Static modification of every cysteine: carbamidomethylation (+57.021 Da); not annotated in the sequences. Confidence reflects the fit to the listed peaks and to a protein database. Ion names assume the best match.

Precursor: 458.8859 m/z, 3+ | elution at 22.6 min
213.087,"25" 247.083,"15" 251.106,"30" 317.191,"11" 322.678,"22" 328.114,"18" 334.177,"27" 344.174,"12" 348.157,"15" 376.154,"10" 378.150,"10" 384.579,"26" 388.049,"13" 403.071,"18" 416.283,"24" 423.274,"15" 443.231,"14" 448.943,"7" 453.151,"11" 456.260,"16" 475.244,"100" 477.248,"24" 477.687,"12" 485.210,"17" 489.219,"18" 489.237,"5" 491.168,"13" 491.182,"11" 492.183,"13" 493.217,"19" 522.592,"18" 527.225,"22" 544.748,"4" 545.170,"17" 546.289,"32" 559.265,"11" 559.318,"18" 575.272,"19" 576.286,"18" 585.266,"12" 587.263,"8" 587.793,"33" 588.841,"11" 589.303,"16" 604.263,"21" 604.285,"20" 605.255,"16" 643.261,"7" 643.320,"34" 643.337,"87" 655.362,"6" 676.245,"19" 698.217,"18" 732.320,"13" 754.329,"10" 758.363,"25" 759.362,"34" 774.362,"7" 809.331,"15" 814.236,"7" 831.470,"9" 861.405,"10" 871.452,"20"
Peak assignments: y3+ 475.244; y5+ 643.337; y4+ 546.289; y6+ 758.363; int. PDYID 604.263; y7+ 871.452; y9++ 575.272; b7+ 732.320; int. PDY 376.154; int. PDYI 489.237
Possible identities:
1. AGPDYIDPAYHR - 99%
Modified residues: none
Error: -0.4 ppm
Share of listed intensity explained: 28%
Protein match: Hydrogenobyrinate a,c-diamide synthase (cobB, Q57CK2)
Residues: 38-49
Organism: Brucella abortus
Order taken from the database: A1-P3, D4-Y5, Y10-R12

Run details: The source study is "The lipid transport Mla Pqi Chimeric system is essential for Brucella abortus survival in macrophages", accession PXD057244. The sample material stems from Brucella abortus. The proteins were cleaved with trypsin. Instrument used: timsTOF Pro.